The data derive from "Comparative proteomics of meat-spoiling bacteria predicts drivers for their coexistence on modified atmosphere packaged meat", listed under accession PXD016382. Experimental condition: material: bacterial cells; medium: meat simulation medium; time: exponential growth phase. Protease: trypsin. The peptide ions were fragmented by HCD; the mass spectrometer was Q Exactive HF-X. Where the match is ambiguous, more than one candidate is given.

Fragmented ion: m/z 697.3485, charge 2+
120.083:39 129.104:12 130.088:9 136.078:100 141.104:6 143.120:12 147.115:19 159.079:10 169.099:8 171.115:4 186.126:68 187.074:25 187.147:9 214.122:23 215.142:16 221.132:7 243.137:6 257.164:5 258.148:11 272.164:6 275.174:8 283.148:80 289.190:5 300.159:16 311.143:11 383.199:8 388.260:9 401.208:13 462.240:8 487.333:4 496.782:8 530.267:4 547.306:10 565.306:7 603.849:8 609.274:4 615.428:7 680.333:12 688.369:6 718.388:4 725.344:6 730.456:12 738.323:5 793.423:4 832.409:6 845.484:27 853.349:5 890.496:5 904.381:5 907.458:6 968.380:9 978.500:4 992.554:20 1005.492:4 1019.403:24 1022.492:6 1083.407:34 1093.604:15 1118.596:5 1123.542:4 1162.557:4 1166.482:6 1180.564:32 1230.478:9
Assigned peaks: y(1) +K (147.115); y(3) +AA (289.190); y(5) +FE (565.306); y(6) +D (680.333); y(7) +I (793.423); y(8) +N (907.458); y(9) +D (1022.492); y(10) +T (1123.542); y(11) +G (1180.564); b(2) +NV (214.122); y(1)-18 (129.104); y(1)-17 (130.088); y(3)-17 (272.164); y(4)-17 (401.208); y(11)-18 (1162.557); a(2) (186.126); VGT internal (258.148); imm(F) (120.083)
Proposed sequence: NVGTDNIDFEAAK
Confidence: 90%
Not ruled out: none found
Monoisotopic mass: 1392.6521 Da; Precursor mass error: +21.7 ppm; Explained intensity: 32%; Backbone bonds with an ion: 9 of 12
Likely also present: YFDDDEM[Oxidation]WEK (2+), giving b(2) (311.143); y(3) (462.240); y(4) (609.274); y(5) (738.323); y(6) (853.349); y(7) (968.380); y(8) (1083.407); y(9) (1230.478)